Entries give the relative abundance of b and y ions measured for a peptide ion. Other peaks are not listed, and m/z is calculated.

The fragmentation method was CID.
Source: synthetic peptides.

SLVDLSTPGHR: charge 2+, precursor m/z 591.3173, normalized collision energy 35
```text
175.119:0.02 y1
201.123:0.14 b2
284.154:0.01 y5++
300.192:0.08 b3
312.178:0.02 y2
369.199:0.04 y3
384.212:0.04 y7++
415.219:0.20 b4
441.725:0.16 y8++
466.252:0.99 y4
491.259:0.67 y9++
504.261:0.01 b10++
528.303:0.24 b5
547.801:0.03 y10++
567.300:0.48 y5
615.335:0.09 b6
654.332:1.00 y6
716.383:0.08 b7
767.416:0.31 y7
813.435:0.01 b8
870.457:0.01 b9
882.443:0.58 y8
981.511:0.18 y9
1007.516:0.07 b10
1094.595:0.01 y10
```

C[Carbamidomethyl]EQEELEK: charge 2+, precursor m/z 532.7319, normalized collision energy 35
```text
276.155:0.34 y2
290.081:0.35 b2
324.166:0.09 y5++
388.195:0.10 y6++
389.239:0.36 y3
418.139:1.00 b3
518.282:0.61 y4
547.182:0.17 b4
647.325:0.31 y5
775.383:0.59 y6
789.308:0.18 b6
904.426:0.05 y7
918.351:0.57 b7
```

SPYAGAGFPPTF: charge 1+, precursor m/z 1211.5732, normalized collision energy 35
```text
348.155:0.01 b3
364.187:0.03 y3
419.193:0.01 b4
461.239:1.00 y4
476.214:0.01 b5
547.251:0.03 b6
604.273:0.03 b7
608.308:0.04 y5
665.329:0.02 y6
736.366:0.02 y7
751.341:0.45 b8
793.388:0.05 y8
848.394:0.06 b9
864.425:0.04 y9
945.446:0.01 b10
1027.488:0.04 y10
1046.494:0.18 b11
1124.541:0.01 y11
```

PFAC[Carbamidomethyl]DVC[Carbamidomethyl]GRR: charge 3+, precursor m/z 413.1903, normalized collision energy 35
```text
166.114:0.01 y2++
175.119:0.02 y1
194.624:0.01 y3++
245.128:0.10 b2
274.640:0.01 y4++
316.166:0.03 b3
324.174:0.52 y5++
331.220:0.02 y2
381.687:0.04 y6++
388.242:0.03 y3
461.703:0.08 y7++
476.196:0.01 b4
497.221:1.00 y8++
532.226:0.02 b9++
548.272:0.01 y4
570.755:0.77 y9++
591.223:0.17 b5
647.341:0.01 y5
690.292:0.01 b6
```

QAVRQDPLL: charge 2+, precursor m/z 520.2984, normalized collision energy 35
```text
200.103:0.04 b2
228.140:0.02 b4++
245.186:0.14 y2
292.169:0.01 b5++
299.171:0.04 b3
342.239:0.50 y3
349.683:0.04 b6++
371.216:0.04 y6++
398.209:0.29 b7++
420.751:0.03 y7++
454.751:1.00 b8++
455.272:0.52 b4
456.269:0.06 y8++
457.266:0.08 y4
583.331:0.04 b5
585.324:0.03 y5
698.358:0.28 b6
741.425:0.12 y6
795.411:0.08 b7
840.494:0.09 y7
908.495:0.22 b8
911.531:0.01 y8
```